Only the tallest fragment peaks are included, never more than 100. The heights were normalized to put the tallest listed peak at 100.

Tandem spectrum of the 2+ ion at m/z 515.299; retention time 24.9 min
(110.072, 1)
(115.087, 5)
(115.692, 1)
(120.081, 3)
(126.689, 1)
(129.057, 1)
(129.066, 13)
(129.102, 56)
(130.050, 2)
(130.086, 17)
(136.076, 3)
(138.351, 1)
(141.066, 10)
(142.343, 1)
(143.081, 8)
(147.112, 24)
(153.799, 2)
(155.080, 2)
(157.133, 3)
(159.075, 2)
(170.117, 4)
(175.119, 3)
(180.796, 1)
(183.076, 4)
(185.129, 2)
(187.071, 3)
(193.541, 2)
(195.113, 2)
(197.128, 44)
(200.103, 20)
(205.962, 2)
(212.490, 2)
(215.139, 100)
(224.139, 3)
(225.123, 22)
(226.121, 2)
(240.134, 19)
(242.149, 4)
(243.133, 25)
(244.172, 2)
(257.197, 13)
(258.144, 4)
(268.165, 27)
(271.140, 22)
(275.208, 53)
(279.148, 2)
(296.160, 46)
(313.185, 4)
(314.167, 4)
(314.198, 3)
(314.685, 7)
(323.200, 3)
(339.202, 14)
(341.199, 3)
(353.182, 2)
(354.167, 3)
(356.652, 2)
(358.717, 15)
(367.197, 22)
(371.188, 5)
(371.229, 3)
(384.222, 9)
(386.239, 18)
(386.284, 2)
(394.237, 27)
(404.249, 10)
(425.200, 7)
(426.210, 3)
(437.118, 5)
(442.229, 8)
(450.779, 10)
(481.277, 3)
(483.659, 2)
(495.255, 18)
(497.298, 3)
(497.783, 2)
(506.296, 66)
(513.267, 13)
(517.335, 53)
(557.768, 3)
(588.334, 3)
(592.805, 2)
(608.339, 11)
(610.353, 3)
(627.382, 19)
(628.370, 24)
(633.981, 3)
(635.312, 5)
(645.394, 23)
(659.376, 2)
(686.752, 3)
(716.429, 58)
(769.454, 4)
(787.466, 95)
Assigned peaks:
y1+: 147.112
y2+: 275.208
y3+: 404.249
y4+: 517.335
y5+: 645.394
y5++: 323.200
y6+: 716.429
y6++: 358.717
y7+: 787.466
y7++: 394.237
y8++: 450.779
b2+: 243.133
b3+: 314.167
b5+: 513.267
y1-H2O+: 129.102
y1-NH3+: 130.086
y2-H2O+: 257.197
y3-H2O+: 386.239
y5-H2O+: 627.382
y5-NH3+: 628.370
y5-H2O++: 314.198
y5-NH3++: 314.685
y7-H2O+: 769.454
b2-H2O+: 225.123
b3-H2O+: 296.160
b4-H2O+: 367.197
b5-H2O+: 495.255
b6-H2O+: 608.339
a2+: 215.139
parent-H2O++: 506.296
AA-CO internal: 115.087
AA internal: 143.081
LA-CO internal: 157.133
LA internal: 185.129
AQ internal: 200.103
EK-H2O internal: 240.134
QL internal: 242.149
EK internal: 258.144
AAQ internal: 271.140
AQL internal: 313.185
LEK internal: 371.229
LAAQ internal: 384.222
AQLE internal: 442.229
Peptide call: ELAAQLEKK
Probability: 99%
Competing matches: n/a
Modifications: none
From protein: Guanylate-binding protein 1 (GBP1, P32455)
Location: 383-391
Organism: Homo sapiens
Measured neutral mass: 1028.583 Da
Order not fixed by the main ion series: none

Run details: Sample origin: Homo sapiens. Peptides were generated by digestion with trypsin. Fragmentation mode: HCD.